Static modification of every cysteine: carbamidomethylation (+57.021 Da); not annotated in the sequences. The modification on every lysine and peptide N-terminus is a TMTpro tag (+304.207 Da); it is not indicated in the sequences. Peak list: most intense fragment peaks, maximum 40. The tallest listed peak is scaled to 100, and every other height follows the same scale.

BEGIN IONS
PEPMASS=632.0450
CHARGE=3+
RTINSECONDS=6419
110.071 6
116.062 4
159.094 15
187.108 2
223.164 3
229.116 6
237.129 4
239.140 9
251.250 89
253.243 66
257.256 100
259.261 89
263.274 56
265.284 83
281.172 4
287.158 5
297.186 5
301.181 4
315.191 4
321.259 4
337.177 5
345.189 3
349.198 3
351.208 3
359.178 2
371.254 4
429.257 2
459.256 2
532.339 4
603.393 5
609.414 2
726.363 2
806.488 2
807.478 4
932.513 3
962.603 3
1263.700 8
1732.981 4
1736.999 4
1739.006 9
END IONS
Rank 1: INERDRNAIGK [speculative]; else LNVWDIGGQRK [speculative]
Annotated peaks, assuming the first: 532.339 b2, 932.513 b5, 962.603 y6

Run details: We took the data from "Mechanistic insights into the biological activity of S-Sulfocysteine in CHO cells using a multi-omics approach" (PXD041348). The sample material stems from Cricetulus griseus. Conditions of this sample: run type: fraction series; strain: CHO-K1 GS; material: cells; extract: tryptic peptides, high pH reversed-phase fraction; fraction: fraction 4. The digesting enzyme was trypsin. Acquisition instrument: timsTOF Pro.